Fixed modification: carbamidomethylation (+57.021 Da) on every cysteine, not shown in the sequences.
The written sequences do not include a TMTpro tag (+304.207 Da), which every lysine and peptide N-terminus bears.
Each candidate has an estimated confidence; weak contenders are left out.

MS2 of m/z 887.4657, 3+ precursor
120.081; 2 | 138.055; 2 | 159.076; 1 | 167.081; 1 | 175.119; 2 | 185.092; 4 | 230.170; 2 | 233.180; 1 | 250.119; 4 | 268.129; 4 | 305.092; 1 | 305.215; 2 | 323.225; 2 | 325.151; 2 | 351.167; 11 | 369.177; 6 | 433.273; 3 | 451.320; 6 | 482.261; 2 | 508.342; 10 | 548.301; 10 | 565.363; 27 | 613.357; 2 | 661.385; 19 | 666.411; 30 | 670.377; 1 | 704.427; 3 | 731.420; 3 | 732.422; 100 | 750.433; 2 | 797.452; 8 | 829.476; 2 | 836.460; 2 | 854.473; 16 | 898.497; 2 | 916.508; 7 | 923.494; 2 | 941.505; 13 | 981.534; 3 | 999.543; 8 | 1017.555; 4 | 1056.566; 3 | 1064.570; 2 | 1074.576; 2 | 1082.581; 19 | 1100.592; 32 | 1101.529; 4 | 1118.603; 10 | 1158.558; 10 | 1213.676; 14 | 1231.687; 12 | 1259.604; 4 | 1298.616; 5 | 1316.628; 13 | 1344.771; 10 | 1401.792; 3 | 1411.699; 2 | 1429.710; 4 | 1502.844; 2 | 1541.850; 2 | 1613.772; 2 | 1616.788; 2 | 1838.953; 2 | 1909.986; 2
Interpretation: QDLAPSTTLLGTGCSGMTGGK
Probability correct: 99%
Monoisotopic mass: 2659.3806 Da; Precursor mass error: -2.0 ppm; Cleavages seen: 20 of 20; Source protein: Elongator complex protein 4 (Elp4, F1M086); Position in protein: 398-418; Protein's organism: Rattus norvegicus; Precursor neutral mass: 2659.375 Da; Order not shown by the fragments: none
Matched peaks:
120.081; 2 ? | 138.055; 2 ? | 159.076; 1 internal GT | 167.081; 1 internal PS-H2O | 175.119; 2 ? | 185.092; 4 internal PS | 230.170; 2 ? | 233.180; 1 ? | 250.119; 4 ? | 268.129; 4 ? | 305.092; 1 internal GCS | 305.215; 2 cleaved tag | 323.225; 2 ? | 325.151; 2 ? | 351.167; 11 ? | 369.177; 6 ? | 433.273; 3 b1+ | 451.320; 6 y1+ | 482.261; 2 ? | 508.342; 10 y2+ | 548.301; 10 b2+ | 565.363; 27 y3+ | 613.357; 2 internal PSTTLL | 661.385; 19 b3+ | 666.411; 30 y4+ | 670.377; 1 ? | 704.427; 3 a4+ | 731.420; 3 ? | 732.422; 100 b4+ | 750.433; 2 ? | 797.452; 8 y5+ | 829.476; 2 b5+ | 836.460; 2 y6-H2O+ | 854.473; 16 y6+ | 898.497; 2 b6-H2O+ | 916.508; 7 b6+ | 923.494; 2 y7-H2O+ | 941.505; 13 y7+ | 981.534; 3 ? | 999.543; 8 b7-H2O+ | 1017.555; 4 b7+ | 1056.566; 3 ? | 1064.570; 2 ? | 1074.576; 2 ? | 1082.581; 19 ? | 1100.592; 32 b8-H2O+ | 1101.529; 4 y8+ | 1118.603; 10 b8+ | 1158.558; 10 y9+ | 1213.676; 14 b9-H2O+ | 1231.687; 12 b9+ | 1259.604; 4 y10+ | 1298.616; 5 y11-H2O+ | 1316.628; 13 y11+ | 1344.771; 10 b10+ | 1401.792; 3 b11+ | 1411.699; 2 y12-H2O+ | 1429.710; 4 y12+ | 1502.844; 2 b12+ | 1541.850; 2 b13-H2O+ | 1613.772; 2 ? | 1616.788; 2 ? | 1838.953; 2 ? | 1909.986; 2 ?

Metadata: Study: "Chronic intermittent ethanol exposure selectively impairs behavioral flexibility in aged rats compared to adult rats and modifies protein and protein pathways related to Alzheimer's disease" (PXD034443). The sample was sourced from Rattus norvegicus. Conditions of this sample: material: hippocampus; time: aged (70 weeks old at start); tmt mix: ethanol gavage and water gavage rats; fraction: 7. Enzymatic digestion was performed using trypsin. Which instrument? Q Exactive HF.